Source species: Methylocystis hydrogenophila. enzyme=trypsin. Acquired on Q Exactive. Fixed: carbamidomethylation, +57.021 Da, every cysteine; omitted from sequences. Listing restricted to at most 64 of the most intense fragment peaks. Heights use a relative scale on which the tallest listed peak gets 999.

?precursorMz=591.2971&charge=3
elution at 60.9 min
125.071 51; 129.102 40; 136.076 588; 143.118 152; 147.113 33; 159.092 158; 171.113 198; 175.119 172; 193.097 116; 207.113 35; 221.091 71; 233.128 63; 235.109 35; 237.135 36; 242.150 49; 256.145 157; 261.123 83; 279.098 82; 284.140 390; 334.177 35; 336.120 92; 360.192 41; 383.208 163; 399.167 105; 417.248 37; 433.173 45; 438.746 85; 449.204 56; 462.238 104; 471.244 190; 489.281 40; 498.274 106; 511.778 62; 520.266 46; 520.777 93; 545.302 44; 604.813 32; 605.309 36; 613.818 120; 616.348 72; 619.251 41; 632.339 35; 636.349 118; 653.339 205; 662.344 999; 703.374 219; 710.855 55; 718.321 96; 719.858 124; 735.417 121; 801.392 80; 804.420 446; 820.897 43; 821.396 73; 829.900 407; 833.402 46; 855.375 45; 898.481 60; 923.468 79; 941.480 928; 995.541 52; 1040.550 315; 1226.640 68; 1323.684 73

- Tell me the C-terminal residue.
  The residue is arginine (R).

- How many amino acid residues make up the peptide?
  It contains 15 residues.

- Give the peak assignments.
  m/z 136.076: immonium Y
m/z 143.118: a2
m/z 159.092: immonium W
m/z 171.113: b2
m/z 175.119: y1
m/z 193.097: internal GY-28
m/z 221.091: internal GY
m/z 237.135: internal VH
m/z 242.150: internal QI
m/z 256.145: internal PW-28
m/z 279.098: internal YD
m/z 284.140: internal PW
m/z 334.177: b3
m/z 336.120: internal GYD
m/z 383.208: internal PWV
m/z 399.167: internal DPW
m/z 417.248: y3
m/z 433.173: internal GYDP
m/z 449.204: b4
m/z 462.238: y8-18(2+)
m/z 471.244: y8(2+)
m/z 511.778: y9-18(2+)
m/z 520.266: internal PWVH
m/z 520.777: y9(2+)
m/z 545.302: y4
m/z 604.813: y10-18(2+)
m/z 605.309: y10-17(2+)
m/z 613.818: y10(2+)
m/z 616.348: y5
m/z 653.339: y11-18(2+)
m/z 662.344: y11(2+)
m/z 703.374: y6
m/z 710.855: y12-18(2+)
m/z 719.858: y12(2+)
m/z 801.392: y13(2+)
m/z 804.420: y7
m/z 820.897: y14-18(2+)
m/z 821.396: y14-18(2+) M+1
m/z 829.900: y14(2+)
m/z 923.468: y8-18
m/z 941.480: y8
m/z 1040.550: y9
m/z 1323.684: y11

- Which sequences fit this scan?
  IGYDPWVHTSAQIER
ID confidence: 99%

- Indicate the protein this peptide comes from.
  Aminopeptidase P family protein (EHO51_00695, A0A3G8M2Y8, Methylocystis rosea), residues 122 to 136.

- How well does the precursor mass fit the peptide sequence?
  +0.3 ppm, based on a calculated m/z of 591.2969.

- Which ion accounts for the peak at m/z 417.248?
  It is y3 at m/z 417.248: the last 3 residues (IER), charge 1+.

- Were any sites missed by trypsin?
  No, none.